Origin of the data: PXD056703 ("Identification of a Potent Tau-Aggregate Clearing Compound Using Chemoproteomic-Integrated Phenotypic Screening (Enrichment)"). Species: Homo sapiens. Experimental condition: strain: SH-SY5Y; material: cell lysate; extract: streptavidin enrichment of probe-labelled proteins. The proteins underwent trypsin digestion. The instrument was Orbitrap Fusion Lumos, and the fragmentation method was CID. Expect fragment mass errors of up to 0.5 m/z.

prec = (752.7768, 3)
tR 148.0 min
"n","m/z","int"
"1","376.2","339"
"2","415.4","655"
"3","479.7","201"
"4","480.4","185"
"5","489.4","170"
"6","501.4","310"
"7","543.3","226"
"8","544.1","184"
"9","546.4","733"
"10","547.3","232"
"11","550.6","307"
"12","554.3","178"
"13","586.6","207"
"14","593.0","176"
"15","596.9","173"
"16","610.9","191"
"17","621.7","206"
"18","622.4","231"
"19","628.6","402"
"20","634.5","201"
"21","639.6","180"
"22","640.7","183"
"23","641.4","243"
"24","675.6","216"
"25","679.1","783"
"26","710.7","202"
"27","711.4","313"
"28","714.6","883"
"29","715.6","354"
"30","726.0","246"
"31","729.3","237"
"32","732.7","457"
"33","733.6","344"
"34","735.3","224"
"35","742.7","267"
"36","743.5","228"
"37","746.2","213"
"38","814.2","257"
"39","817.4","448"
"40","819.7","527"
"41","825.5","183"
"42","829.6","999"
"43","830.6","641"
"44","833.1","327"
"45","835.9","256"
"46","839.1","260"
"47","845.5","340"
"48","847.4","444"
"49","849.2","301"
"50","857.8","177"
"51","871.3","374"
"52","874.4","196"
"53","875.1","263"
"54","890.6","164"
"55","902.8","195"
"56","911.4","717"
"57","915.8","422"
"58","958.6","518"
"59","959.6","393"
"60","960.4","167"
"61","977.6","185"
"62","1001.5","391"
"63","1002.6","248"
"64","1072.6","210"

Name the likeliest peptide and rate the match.
LVQIEYALAAVAGGAPSVGIK(+229.16) (99%)

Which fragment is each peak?
376.2 [y(1)], 489.4 [y(2)], 543.3 [y(10)²⁺], 546.4 [y(3)], 547.3 [y(3) 13C], 586.6 [b(11)²⁺], 593.0 [y(11)²⁺], 628.6 [y(12)²⁺], 641.4 [b(13)-H2O²⁺], 679.1 [b(14)²⁺], 714.6 [b(15)²⁺], 817.4 [b(7)], 829.6 [y(6)], 830.6 [y(6) 13C], 958.6 [y(18)²⁺], 1001.5 [b(9)], 1002.6 [b(9) 13C], 1072.6 [b(10)]

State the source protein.
Proteasome subunit alpha type-2 (PSMA2, P25787), residues 19 to 39.